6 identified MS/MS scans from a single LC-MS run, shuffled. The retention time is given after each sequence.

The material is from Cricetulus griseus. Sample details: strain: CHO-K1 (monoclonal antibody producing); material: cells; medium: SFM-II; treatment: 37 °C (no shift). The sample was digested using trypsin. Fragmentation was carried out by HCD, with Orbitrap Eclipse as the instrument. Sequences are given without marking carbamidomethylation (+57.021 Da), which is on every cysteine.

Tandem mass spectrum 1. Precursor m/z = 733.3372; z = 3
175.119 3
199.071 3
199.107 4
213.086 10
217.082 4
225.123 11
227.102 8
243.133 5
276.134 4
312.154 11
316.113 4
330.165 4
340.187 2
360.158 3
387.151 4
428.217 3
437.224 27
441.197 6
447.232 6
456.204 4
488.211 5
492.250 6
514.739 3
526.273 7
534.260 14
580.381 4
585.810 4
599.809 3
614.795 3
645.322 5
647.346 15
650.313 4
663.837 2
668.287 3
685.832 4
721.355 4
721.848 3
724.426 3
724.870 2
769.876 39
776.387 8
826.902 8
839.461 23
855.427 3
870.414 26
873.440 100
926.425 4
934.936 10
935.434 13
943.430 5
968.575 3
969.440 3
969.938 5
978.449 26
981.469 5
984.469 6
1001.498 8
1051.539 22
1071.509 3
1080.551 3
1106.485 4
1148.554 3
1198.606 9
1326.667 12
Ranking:
* [Acetyl]-SISESNPAAASLPNGDCGRPR (0.90)
Interpreted peaks:
y1 175.119
b2-H2O 225.123
b2 243.133
b3-H2O 312.154
b3 330.165
b4-H2O 441.197
y9^2 514.739
y11^2 614.795
y5 645.322
y12^2 650.313
y13^2 685.832
y14^2 721.355
y15^2 769.876
y16^2 826.902
y17^2 870.414
y18-NH3^2 926.425
y18^2 934.936
y18^2 iso1 935.434
y19-H2O^2 969.440
y19-NH3^2 969.938
y19^2 978.449
Likely interfering peptide: VGVKPVGSDPDFQPELSGAGSR [z=3] - y5 447.232, y6 534.260, b6 580.381, y7 647.346, y8 776.387, b9 839.461, y9 873.440, y10 1001.498, b11 1051.539, b12 1198.606, b13 1326.667
RT (min): 68.3

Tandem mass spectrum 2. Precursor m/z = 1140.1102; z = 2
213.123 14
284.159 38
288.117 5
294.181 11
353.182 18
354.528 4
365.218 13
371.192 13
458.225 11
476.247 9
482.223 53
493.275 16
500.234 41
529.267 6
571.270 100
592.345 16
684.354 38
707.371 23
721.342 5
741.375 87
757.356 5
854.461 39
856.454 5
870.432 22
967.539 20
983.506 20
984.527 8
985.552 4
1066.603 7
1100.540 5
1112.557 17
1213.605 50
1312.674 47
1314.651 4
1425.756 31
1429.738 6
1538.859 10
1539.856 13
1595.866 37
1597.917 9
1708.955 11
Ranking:
* [Acetyl]-AVASEALGLLVTELYDVQAFK (0.99)
Interpreted peaks:
b2 213.123
b3 284.159
int. ASE 288.117
y2 294.181
b4-H2O 353.182
y3 365.218
b4 371.192
y4-NH3 476.247
b5-H2O 482.223
y4 493.275
b5 500.234
b6 571.270
y5 592.345
b7 684.354
y6 707.371
b8 741.375
b9 854.461
y7 870.432
b10 967.539
y8 983.506
b11 1066.603
y9 1112.557
y10 1213.605
y11 1312.674
y12 1425.756
y13 1538.859
y13 iso1 1539.856
y14 1595.866
y15 1708.955
RT (min): 155.6

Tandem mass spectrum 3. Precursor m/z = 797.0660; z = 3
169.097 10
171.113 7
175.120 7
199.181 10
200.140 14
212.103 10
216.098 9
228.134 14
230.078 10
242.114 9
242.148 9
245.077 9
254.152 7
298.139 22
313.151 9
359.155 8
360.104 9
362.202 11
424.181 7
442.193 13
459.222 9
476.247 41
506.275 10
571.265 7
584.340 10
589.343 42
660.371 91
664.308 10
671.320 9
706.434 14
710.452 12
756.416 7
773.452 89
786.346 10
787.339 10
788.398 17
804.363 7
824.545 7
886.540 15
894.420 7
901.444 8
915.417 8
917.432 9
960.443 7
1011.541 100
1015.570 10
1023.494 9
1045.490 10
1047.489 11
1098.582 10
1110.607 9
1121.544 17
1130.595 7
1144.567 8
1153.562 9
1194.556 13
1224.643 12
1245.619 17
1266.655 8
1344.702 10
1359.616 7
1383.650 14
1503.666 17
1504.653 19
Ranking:
* GSPAEFSQLQVDDEILAINNTK (0.99)
Interpreted peaks:
int. PA 169.097
int. QV-CO 200.140
int. SQ 216.098
int. QV 228.134
b3 242.114
int. QL 242.148
int. DE 245.077
int. PAE 298.139
b4 313.151
int. DDE 360.104
y3 362.202
b5-H2O 424.181
b5 442.193
y4-NH3 459.222
y4 476.247
y6 660.371
y7-NH3 756.416
y7 773.452
b8-H2O 786.346
b8-NH3 787.339
b8 804.363
y8 886.540
b9 917.432
y9 1015.570
b10 1045.490
y10 1130.595
b11 1144.567
y11 1245.619
y12 1344.702
b14 1503.666
RT (min): 108.9

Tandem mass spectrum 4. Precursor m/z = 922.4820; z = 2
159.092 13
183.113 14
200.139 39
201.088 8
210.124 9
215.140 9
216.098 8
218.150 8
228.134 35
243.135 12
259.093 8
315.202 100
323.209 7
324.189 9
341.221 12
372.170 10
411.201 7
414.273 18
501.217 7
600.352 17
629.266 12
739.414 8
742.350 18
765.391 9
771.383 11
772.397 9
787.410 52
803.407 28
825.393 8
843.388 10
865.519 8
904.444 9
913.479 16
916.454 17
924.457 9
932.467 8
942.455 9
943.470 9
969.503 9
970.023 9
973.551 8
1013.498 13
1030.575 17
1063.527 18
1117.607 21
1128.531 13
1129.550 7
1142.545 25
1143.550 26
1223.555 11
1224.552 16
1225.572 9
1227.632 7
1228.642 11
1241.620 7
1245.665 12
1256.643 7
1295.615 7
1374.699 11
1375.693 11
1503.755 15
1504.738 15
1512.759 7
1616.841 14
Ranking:
* QVIEEQSGPYIWVPAK (0.99)
Interpreted peaks:
imm W 159.092
a2 200.139
b2-H2O 210.124
int. IE-CO 215.140
int. QS 216.098
y2 218.150
b2 228.134
int. IE 243.135
int. EE 259.093
y3 315.202
b3-H2O 323.209
b3-NH3 324.189
b3 341.221
y4 414.273
y5 600.352
precursor-H2O^2 913.479
y8 973.551
y9 1030.575
y10 1117.607
y11-NH3 1228.642
y11 1245.665
y12 1374.699
y12 iso1 1375.693
y13 1503.755
b13-NH3 1512.759
y14 1616.841
Likely interfering peptide: AYHEQLTVAEITNACFEPANQMVK [z=3] - b3 372.170, b5 629.266, b6 742.350, y7 787.410, y8 916.454, y9 1063.527, b10 1142.545, y10 1223.555
RT (min): 91.8

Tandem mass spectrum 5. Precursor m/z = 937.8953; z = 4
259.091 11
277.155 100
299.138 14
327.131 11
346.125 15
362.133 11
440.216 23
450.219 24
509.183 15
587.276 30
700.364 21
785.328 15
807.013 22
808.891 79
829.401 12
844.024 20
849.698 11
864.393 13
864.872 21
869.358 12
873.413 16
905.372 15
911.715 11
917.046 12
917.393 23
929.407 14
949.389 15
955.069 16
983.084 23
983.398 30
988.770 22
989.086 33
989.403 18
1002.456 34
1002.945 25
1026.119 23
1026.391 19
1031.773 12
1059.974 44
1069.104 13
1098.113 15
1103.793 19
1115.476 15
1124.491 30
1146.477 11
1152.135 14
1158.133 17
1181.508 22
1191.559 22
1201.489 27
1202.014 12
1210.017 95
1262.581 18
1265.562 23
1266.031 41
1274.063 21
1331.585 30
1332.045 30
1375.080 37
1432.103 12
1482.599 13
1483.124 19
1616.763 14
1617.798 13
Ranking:
* IYYSEETNSDQGNEDEEEPKEASSSTELHSSEK (0.99)
Interpreted peaks:
int. EE 259.091
b2 277.155
int. YY-CO 299.138
int. YY 327.131
int. SEE 346.125
b3 440.216
y4 450.219
int. YSEE 509.183
y5 587.276
y6 700.364
b6 785.328
y22^3 807.013
y15^2 808.891
y7 829.401
y23^3 849.698
y16-H2O^2 864.393
y16^2 873.413
y25^3 917.046
y17-NH3^2 929.407
y26^3 955.069
b8-NH3 983.398
y27^3 988.770
y18^2 1002.456
y28^3 1031.773
y19^2 1059.974
y30^3 1103.793
y20-H2O^2 1115.476
y20^2 1124.491
y31^3 1158.133
y21^2 1181.508
y11 1191.559
b32^3 1201.489
y22^2 1210.017
y12 1262.581
y23^2 1274.063
y24^2 1331.585
y25^2 1375.080
y26^2 1432.103
y27^2 1482.599
y15 1616.763
RT (min): 48.2

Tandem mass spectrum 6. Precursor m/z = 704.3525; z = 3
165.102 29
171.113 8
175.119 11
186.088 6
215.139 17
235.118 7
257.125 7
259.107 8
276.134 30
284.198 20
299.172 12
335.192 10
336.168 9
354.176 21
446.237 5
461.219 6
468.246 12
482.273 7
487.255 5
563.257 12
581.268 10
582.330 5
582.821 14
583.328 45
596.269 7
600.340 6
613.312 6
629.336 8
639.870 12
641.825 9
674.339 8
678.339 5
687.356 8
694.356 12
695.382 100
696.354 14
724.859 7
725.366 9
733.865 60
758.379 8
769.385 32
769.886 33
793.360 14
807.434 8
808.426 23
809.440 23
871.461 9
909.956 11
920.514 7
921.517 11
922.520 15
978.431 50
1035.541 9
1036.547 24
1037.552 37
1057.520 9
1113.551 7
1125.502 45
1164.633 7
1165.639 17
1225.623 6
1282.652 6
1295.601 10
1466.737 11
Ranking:
* FQQGIAPSGPAGELEFKPHT (0.99)
Interpreted peaks:
y2 257.125
b2-NH3 259.107
b2 276.134
int. QGI 299.172
y3-H2O 336.168
y3 354.176
b4 461.219
int. PAGEL 468.246
y4 482.273
y11^2 613.312
y5 629.336
y12^2 641.825
y14-H2O^2 724.859
b7-NH3 725.366
y14^2 733.865
y6 758.379
y15^2 769.385
y15^2 iso1 769.886
y7 871.461
y18-NH3^2 909.956
y9 1057.520
y11 1225.623
y12 1282.652
y14 1466.737
Likely interfering peptide: IGIFGQDEDVTSK [z=2] - b2 171.113, b3 284.198, y3 335.192, y7 793.360, y9 978.431, y10 1125.502
RT (min): 76.6